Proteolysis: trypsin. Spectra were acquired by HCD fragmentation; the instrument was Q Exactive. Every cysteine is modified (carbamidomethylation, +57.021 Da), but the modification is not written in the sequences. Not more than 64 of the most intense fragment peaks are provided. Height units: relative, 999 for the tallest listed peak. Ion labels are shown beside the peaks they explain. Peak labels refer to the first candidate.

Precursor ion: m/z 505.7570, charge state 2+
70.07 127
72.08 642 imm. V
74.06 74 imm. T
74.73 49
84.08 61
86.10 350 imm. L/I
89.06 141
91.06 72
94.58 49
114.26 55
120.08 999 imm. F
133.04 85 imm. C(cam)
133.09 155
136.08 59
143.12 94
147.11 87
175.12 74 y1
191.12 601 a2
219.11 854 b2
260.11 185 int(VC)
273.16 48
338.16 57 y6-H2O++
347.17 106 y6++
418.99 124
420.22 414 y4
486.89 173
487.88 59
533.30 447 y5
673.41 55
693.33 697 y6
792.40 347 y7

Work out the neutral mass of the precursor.
Taking the proton mass 1.00728 off the m/z and then multiplying by 2 gives 1009.499 Da.

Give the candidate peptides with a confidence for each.
FAVCLTSGR
Assignment confidence: 0.99

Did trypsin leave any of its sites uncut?
No missed cleavages.